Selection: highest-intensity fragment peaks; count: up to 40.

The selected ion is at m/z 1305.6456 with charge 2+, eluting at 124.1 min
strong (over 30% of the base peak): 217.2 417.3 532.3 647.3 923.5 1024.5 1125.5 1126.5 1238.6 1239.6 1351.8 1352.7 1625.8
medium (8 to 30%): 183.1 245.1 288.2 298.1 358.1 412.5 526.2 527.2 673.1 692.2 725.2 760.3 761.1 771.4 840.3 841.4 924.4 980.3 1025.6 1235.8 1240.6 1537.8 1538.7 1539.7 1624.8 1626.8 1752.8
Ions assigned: y2 at 288.2 | y3 at 417.3 | y4 at 532.3 | y5 at 647.3 | y6 at 760.3 | y7 at 923.5 | y8 at 1024.5 | y9 at 1125.5 | y10 at 1238.6 | y11 at 1351.8 | y12 at 1537.8 | y13 at 1624.8 | y14 at 1752.8 | b2 at 245.1 | b3 at 358.1 | b6 at 673.1 | b8-H2O at 840.3 | b8-NH3 at 841.4 | a2 at 217.2 | y6 M+1 at 761.1 | y7 M+1 at 924.4 | y8 M+1 at 1025.6 | y9 M+1 at 1126.5 | y10 M+1 at 1239.6 | y11 M+1 at 1352.7 | y12 M+1 at 1538.7
Proposed peptides:
  FPISNNNAQSWLLTTYLDDELR: high
Intensity explained: 78% | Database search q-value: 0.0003 | Protein: Plastid lipid associated protein CHRC (ChrC, Q0ZPA3) | Location: 283-304 | Stretches of unproven order: F1-P2, S4-N6, N7-A8, L21-R22

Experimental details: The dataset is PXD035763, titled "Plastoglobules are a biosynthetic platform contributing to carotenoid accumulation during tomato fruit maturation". Organism of origin: Solanum lycopersicum. Plastoglobules were isolated from chloroplasts of mature green tomato fruit and chromoplasts of ripe red fruit. Their proteomes were compared to test whether chromoplast plastoglobules act as a carotenoid biosynthesis platform. Two independent biological replicates were analysed per plastid type. Conditions of this sample: strain: Micro-Tom; material: fruit plastoglobules. Digestion: trypsin. Instrument for these spectra: Orbitrap Exploris 480. The fragment scans are low resolution (about ±0.5 m/z).